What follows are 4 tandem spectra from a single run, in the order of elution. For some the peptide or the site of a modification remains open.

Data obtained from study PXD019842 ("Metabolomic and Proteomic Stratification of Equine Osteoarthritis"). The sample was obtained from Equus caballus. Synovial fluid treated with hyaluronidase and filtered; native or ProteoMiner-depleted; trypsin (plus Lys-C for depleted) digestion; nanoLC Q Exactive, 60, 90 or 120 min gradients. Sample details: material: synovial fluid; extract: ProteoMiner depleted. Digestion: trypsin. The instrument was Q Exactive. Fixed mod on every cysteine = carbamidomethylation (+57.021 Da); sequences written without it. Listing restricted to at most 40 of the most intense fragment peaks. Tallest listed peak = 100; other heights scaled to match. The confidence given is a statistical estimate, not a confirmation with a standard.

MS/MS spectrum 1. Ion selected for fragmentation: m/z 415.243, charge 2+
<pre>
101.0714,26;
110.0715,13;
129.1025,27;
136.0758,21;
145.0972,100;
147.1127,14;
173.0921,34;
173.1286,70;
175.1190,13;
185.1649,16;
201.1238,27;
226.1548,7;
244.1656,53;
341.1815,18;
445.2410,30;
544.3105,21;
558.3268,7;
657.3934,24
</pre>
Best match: TALVSNPK (99%)
Peak labels:
147.1127,y1
244.1656,y2
445.2410,y4
544.3105,y5
657.3934,y6
173.0921,b2
129.1025,y1-H2O
226.1548,y2-H2O
341.1815,y3-NH3
145.0972,a2

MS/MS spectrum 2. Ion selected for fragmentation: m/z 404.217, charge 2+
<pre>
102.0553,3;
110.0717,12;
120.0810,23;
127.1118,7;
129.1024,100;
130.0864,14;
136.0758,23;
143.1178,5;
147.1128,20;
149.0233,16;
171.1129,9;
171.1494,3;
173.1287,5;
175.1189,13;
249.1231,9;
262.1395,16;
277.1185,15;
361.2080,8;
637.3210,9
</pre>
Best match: LGFEVDK (98%)
Peak labels:
147.1128,y1
262.1395,y2
361.2080,y3
637.3210,y5
171.1129,b2
129.1024,y1-H2O
130.0864,y1-NH3
143.1178,a2
102.0553,immonium E
120.0810,immonium F

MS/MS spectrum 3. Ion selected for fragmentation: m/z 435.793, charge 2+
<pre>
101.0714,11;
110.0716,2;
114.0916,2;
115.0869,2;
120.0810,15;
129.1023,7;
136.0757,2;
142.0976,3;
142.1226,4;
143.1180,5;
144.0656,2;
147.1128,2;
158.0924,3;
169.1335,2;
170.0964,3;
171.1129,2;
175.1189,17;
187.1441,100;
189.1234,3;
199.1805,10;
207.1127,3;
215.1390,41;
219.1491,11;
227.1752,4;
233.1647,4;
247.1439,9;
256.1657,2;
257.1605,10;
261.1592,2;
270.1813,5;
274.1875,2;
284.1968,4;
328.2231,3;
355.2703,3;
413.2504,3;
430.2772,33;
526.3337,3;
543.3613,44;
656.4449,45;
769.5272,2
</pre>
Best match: LTLLLAAR (95%)
Peak labels:
175.1189,y1
430.2772,y4
543.3613,y5
656.4449,y6
215.1390,b2
328.2231,b3
158.0924,y1-NH3
413.2504,y4-NH3
526.3337,y5-NH3
187.1441,a2
199.1805,int. LL-CO
227.1752,int. LL
256.1657,int. LAA

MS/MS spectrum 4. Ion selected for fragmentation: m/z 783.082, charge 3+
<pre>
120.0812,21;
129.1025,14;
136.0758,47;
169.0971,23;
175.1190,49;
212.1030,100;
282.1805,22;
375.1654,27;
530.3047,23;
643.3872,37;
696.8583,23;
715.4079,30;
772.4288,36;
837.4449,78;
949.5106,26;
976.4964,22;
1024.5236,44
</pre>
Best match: VSLPNYPAIPTDATLELQNLR and a sodium ion in place of a proton (+21.982 Da), position not fixed by the fragments (40%)
Peak labels:
175.1190,y1
530.3047,y4
643.3872,y5
772.4288,y6
696.8583,y12++
837.4449,y15++
1024.5236,y18++
169.0971,b2-H2O
282.1805,b3-H2O
212.1030,int. PN
375.1654,int. PNY
136.0758,immonium Y